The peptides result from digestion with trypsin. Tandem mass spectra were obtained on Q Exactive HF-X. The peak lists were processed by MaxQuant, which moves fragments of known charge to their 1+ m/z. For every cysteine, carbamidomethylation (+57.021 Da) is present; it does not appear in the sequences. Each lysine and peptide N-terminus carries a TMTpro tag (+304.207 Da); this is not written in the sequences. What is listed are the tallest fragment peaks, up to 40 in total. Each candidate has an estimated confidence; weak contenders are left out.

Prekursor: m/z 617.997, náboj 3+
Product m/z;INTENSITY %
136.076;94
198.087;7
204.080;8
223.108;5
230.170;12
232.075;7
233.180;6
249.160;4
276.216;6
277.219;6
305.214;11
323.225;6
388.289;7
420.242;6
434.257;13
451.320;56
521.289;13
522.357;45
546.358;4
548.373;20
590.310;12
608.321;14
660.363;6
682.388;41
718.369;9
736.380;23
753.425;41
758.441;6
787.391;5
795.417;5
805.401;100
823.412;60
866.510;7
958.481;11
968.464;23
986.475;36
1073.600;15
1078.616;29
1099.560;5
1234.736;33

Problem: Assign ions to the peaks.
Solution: 451.320 is y1; 522.357 is y2; 682.388 is y3; 753.425 is y4; 866.510 is y5; 434.257 is b1; 521.289 is b2; 608.321 is b3; 736.380 is b4; 823.412 is b5; 986.475 is b6; 1099.560 is b7; 590.310 is b3-H2O; 718.369 is b4-H2O; 805.401 is b5-H2O; 968.464 is b6-H2O; 795.417 is a5; 958.481 is a6; 204.080 is AC-CO internal; 232.075 is AC internal; 136.076 is Imm-Y; 305.214 is cleaved tag

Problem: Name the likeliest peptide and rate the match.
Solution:
- ESSQSYIACAK (99%)

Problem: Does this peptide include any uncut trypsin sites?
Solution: Zero missed sites.

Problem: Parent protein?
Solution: Reticulon (RTN4, A0A9F3VZH3), residues 251 to 261.